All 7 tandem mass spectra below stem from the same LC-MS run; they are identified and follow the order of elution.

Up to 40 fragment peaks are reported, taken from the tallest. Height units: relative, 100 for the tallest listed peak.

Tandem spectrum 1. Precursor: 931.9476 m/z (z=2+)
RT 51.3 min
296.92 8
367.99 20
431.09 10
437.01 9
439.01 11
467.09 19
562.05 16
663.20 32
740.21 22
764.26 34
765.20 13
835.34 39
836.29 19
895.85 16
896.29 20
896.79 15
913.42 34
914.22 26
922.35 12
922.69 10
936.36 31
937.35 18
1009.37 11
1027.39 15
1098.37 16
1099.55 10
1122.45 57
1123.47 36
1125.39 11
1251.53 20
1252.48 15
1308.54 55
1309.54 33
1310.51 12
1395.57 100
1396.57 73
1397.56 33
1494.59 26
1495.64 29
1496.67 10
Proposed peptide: APAGAVSGEWTATTMQAGR as its M+1 isotope
Assignment confidence: very high
Other candidates: nothing close
Chemical formula: C78H124N24O27S
Measured neutral mass: 1861.881 Da (M+1 peak)
Fragment ions:
296.92 8 (b4)
367.99 20 (b5)
431.09 10 (y4)
437.01 9 (unknown)
439.01 11 (unknown)
467.09 19 (b6)
562.05 16 (y5 or y10++)
663.20 32 (y6)
740.21 22 (b9)
764.26 34 (y7)
765.20 13 (y7 iso1)
835.34 39 (y8)
836.29 19 (y8 iso1)
895.85 16 (unknown)
896.29 20 (y18++)
896.79 15 (unknown)
913.42 34 (unknown)
914.22 26 (unknown)
922.35 12 (precursor-H2O++)
922.69 10 (unknown)
936.36 31 (y9)
937.35 18 (y9 iso1)
1009.37 11 (b11-H2O)
1027.39 15 (b11)
1098.37 16 (b12)
1099.55 10 (b12 iso1)
1122.45 57 (y10)
1123.47 36 (y10 iso1)
1125.39 11 (unknown)
1251.53 20 (y11)
1252.48 15 (y11 iso1)
1308.54 55 (y12)
1309.54 33 (y12 iso1)
1310.51 12 (unknown)
1395.57 100 (y13)
1396.57 73 (y13 iso1)
1397.56 33 (unknown)
1494.59 26 (y14)
1495.64 29 (y14 iso1)
1496.67 10 (unknown)

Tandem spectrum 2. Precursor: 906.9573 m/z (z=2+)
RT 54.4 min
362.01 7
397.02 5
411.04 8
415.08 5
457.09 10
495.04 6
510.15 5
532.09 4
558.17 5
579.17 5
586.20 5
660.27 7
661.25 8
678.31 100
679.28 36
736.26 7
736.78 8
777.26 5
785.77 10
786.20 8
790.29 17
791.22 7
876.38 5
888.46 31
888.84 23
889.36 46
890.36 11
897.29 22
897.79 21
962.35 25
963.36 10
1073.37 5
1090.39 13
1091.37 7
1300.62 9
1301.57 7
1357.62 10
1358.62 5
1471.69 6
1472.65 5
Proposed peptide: QIVNGPIQGDGFEGPGAR as its M+1 isotope
Assignment confidence: very high
Other candidates: nothing close
Chemical formula: C78H122N24O26
Measured neutral mass: 1811.900 Da (M+1 peak)
Fragment ions:
362.01 7 (unknown)
397.02 5 (unknown)
411.04 8 (unknown)
415.08 5 (unknown)
457.09 10 (y5)
495.04 6 (b5-NH3)
510.15 5 (unknown)
532.09 4 (unknown)
558.17 5 (unknown)
579.17 5 (unknown)
586.20 5 (y6)
660.27 7 (unknown)
661.25 8 (unknown)
678.31 100 (unknown)
679.28 36 (unknown)
736.26 7 (unknown)
736.78 8 (y15++)
777.26 5 (unknown)
785.77 10 (y16++)
786.20 8 (unknown)
790.29 17 (y8)
791.22 7 (y8 iso1)
876.38 5 (unknown)
888.46 31 (unknown)
888.84 23 (unknown)
889.36 46 (b9-H2O)
890.36 11 (unknown)
897.29 22 (precursor-H2O++)
897.79 21 (unknown)
962.35 25 (y10)
963.36 10 (y10 iso1)
1073.37 5 (y11-NH3)
1090.39 13 (y11)
1091.37 7 (y11 iso1)
1300.62 9 (y13)
1301.57 7 (y13 iso1)
1357.62 10 (y14)
1358.62 5 (y14 iso1)
1471.69 6 (y15)
1472.65 5 (y15 iso1)

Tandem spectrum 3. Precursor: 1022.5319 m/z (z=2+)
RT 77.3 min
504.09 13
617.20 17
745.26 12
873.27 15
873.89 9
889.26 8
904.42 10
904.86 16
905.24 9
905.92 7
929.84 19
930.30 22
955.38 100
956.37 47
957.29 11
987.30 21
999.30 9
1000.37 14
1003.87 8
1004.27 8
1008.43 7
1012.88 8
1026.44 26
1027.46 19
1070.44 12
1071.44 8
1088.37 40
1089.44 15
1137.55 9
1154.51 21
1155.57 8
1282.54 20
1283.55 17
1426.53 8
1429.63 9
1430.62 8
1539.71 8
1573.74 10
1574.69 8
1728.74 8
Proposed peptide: IAIGDGSFQQAPLQIEAER as its M+1 isotope
Assignment confidence: very high
Other candidates: nothing close
Chemical formula: C89H143N25O30
Measured neutral mass: 2043.049 Da (M+1 peak)
Fragment ions:
504.09 13 (y4)
617.20 17 (y5)
745.26 12 (y6)
873.27 15 (y16++)
873.89 9 (unknown)
889.26 8 (b9)
904.42 10 (unknown)
904.86 16 (unknown)
905.24 9 (unknown)
905.92 7 (unknown)
929.84 19 (y17++)
930.30 22 (unknown)
955.38 100 (y8)
956.37 47 (y8 iso1)
957.29 11 (unknown)
987.30 21 (unknown)
999.30 9 (b10-H2O)
1000.37 14 (b10-NH3)
1003.87 8 (unknown)
1004.27 8 (unknown)
1008.43 7 (y9-H2O)
1012.88 8 (precursor-H2O++)
1026.44 26 (y9)
1027.46 19 (y9 iso1)
1070.44 12 (b11-H2O)
1071.44 8 (unknown)
1088.37 40 (b11)
1089.44 15 (b11 iso1)
1137.55 9 (y10-NH3)
1154.51 21 (y10)
1155.57 8 (y10 iso1)
1282.54 20 (y11)
1283.55 17 (y11 iso1)
1426.53 8 (b14)
1429.63 9 (y12)
1430.62 8 (y12 iso1)
1539.71 8 (b15)
1573.74 10 (y14)
1574.69 8 (y14 iso1)
1728.74 8 (y16-NH3)

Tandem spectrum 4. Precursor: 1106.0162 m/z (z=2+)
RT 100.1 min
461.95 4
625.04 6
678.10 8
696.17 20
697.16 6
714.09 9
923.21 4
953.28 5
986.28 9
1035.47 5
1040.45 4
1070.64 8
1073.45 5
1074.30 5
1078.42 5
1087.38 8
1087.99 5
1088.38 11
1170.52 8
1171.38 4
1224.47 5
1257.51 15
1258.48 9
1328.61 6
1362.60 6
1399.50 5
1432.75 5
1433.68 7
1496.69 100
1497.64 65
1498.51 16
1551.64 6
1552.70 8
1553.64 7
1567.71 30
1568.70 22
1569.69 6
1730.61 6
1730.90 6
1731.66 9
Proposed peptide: TGSAYYAPAASAIEM(+15.99)AESYLK as its M+1 isotope
Assignment confidence: high
Other candidates: nothing close
Chemical formula: C98H148N22O34S
Measured neutral mass: 2210.018 Da (M+1 peak)
Fragment ions:
461.95 4 (b5-H2O)
625.04 6 (b6-H2O)
678.10 8 (unknown)
696.17 20 (b7-H2O)
697.16 6 (b7-H2O iso1)
714.09 9 (b7)
923.21 4 (unknown)
953.28 5 (b10)
986.28 9 (y8)
1035.47 5 (unknown)
1040.45 4 (b11)
1070.64 8 (unknown)
1073.45 5 (unknown)
1074.30 5 (unknown)
1078.42 5 (unknown)
1087.38 8 (unknown)
1087.99 5 (unknown)
1088.38 11 (unknown)
1170.52 8 (y10)
1171.38 4 (y10 iso1)
1224.47 5 (b13)
1257.51 15 (y11)
1258.48 9 (y11 iso1)
1328.61 6 (y12)
1362.60 6 (unknown)
1399.50 5 (y13)
1432.75 5 (unknown)
1433.68 7 (unknown)
1496.69 100 (y14)
1497.64 65 (y14 iso1)
1498.51 16 (unknown)
1551.64 6 (unknown)
1552.70 8 (unknown)
1553.64 7 (unknown)
1567.71 30 (y15)
1568.70 22 (y15 iso1)
1569.69 6 (unknown)
1730.61 6 (unknown)
1730.90 6 (y16)
1731.66 9 (unknown)

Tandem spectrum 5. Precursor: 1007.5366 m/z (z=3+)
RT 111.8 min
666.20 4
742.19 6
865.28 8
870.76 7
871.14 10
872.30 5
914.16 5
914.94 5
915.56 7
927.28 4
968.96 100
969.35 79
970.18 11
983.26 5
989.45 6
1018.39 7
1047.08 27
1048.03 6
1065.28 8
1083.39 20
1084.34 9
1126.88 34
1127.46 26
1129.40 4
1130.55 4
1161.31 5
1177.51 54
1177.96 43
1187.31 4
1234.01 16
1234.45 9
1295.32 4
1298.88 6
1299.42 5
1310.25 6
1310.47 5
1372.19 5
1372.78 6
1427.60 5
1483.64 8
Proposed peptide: YLFEITC(+57.02)GVPVASVGPSIASVYGAALHLK as its M+1 isotope
Assignment confidence: high
Other candidates: nothing close
Chemical formula: C140H219N33O39S
Measured neutral mass: 3019.588 Da (M+1 peak)
Fragment ions:
666.20 4 (b5)
742.19 6 (unknown)
865.28 8 (unknown)
870.76 7 (unknown)
871.14 10 (y18++)
872.30 5 (unknown)
914.16 5 (unknown)
914.94 5 (unknown)
915.56 7 (unknown)
927.28 4 (b7)
968.96 100 (y20++)
969.35 79 (unknown)
970.18 11 (unknown)
983.26 5 (unknown)
989.45 6 (unknown)
1018.39 7 (unknown)
1047.08 27 (y22++)
1048.03 6 (unknown)
1065.28 8 (unknown)
1083.39 20 (b9)
1084.34 9 (b9 iso1)
1126.88 34 (y23++)
1127.46 26 (unknown)
1129.40 4 (unknown)
1130.55 4 (unknown)
1161.31 5 (unknown)
1177.51 54 (y24++)
1177.96 43 (unknown)
1187.31 4 (unknown)
1234.01 16 (y25++)
1234.45 9 (unknown)
1295.32 4 (unknown)
1298.88 6 (y26++)
1299.42 5 (unknown)
1310.25 6 (unknown)
1310.47 5 (unknown)
1372.19 5 (unknown)
1372.78 6 (unknown)
1427.60 5 (unknown)
1483.64 8 (y15)

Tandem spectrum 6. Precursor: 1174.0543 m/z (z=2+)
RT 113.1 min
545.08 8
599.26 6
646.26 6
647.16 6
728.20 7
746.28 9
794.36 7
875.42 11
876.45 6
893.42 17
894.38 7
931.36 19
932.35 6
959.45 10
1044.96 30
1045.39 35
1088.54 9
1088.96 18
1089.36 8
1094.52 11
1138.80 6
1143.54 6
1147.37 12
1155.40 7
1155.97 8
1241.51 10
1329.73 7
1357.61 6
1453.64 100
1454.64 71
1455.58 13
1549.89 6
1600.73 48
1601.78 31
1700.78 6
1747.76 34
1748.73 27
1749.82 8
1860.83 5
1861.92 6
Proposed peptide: VASPMIFFPDFYGIDTPDADK as its M+1 isotope
Assignment confidence: very high
Other candidates: nothing close
Chemical formula: C110H156N22O33S
Measured neutral mass: 2346.094 Da (M+1 peak)
Fragment ions:
545.08 8 (y5)
599.26 6 (b6)
646.26 6 (y6)
647.16 6 (unknown)
728.20 7 (unknown)
746.28 9 (b7)
794.36 7 (unknown)
875.42 11 (b8-H2O)
876.45 6 (b8-H2O iso1)
893.42 17 (b8)
894.38 7 (b8 iso1)
931.36 19 (y9)
932.35 6 (y9 iso1)
959.45 10 (unknown)
1044.96 30 (unknown)
1045.39 35 (y18++)
1088.54 9 (unknown)
1088.96 18 (y19++)
1089.36 8 (unknown)
1094.52 11 (y10)
1138.80 6 (unknown)
1143.54 6 (unknown)
1147.37 12 (unknown)
1155.40 7 (unknown)
1155.97 8 (unknown)
1241.51 10 (y11)
1329.73 7 (unknown)
1357.61 6 (unknown)
1453.64 100 (y13)
1454.64 71 (y13 iso1)
1455.58 13 (unknown)
1549.89 6 (unknown)
1600.73 48 (y14)
1601.78 31 (y14 iso1)
1700.78 6 (b15)
1747.76 34 (y15)
1748.73 27 (y15 iso1)
1749.82 8 (unknown)
1860.83 5 (y16)
1861.92 6 (y16 iso1)

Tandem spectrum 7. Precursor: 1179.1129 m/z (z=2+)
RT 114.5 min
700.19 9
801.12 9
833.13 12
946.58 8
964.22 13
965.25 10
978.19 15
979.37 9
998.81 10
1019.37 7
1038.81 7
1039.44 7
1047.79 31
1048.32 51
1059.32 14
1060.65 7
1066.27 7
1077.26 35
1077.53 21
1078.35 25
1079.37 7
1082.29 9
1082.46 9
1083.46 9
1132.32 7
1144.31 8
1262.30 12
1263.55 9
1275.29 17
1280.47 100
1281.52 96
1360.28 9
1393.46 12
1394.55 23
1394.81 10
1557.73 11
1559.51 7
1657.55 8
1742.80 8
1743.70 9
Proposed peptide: ELMAAVDAYIPTPERPINLPF
Assignment confidence: high
Other candidates: nothing close
Chemical formula: C109H169N25O31S
Mass error: -1.0 ppm
Measured neutral mass: 2356.211 Da
Termini: one end was not made by the enzyme
Fragment ions:
700.19 9 (y6)
801.12 9 (b8)
833.13 12 (unknown)
946.58 8 (unknown)
964.22 13 (b9)
965.25 10 (unknown)
978.19 15 (unknown)
979.37 9 (unknown)
998.81 10 (unknown)
1019.37 7 (unknown)
1038.81 7 (b19-H2O++)
1039.44 7 (unknown)
1047.79 31 (unknown)
1048.32 51 (b19++)
1059.32 14 (b10-H2O)
1060.65 7 (unknown)
1066.27 7 (unknown)
1077.26 35 (b10)
1077.53 21 (unknown)
1078.35 25 (unknown)
1079.37 7 (unknown)
1082.29 9 (unknown)
1082.46 9 (y9)
1083.46 9 (unknown)
1132.32 7 (unknown)
1144.31 8 (unknown)
1262.30 12 (unknown)
1263.55 9 (unknown)
1275.29 17 (b12)
1280.47 100 (y11)
1281.52 96 (y11 iso1)
1360.28 9 (unknown)
1393.46 12 (y12)
1394.55 23 (unknown)
1394.81 10 (unknown)
1557.73 11 (unknown)
1559.51 7 (unknown)
1657.55 8 (b15)
1742.80 8 (y15)
1743.70 9 (y15 iso1)

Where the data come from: Species sampled: Rhizobium cf. leguminosarum. Sample conditions: material: whole cell lysate; treatment: sulfoquinovose. Proteins were proteolysed with trypsin. The mass spectrometer used was LTQ Orbitrap Elite, with CID as the fragmentation method. Fragment tolerance: 0.5 m/z.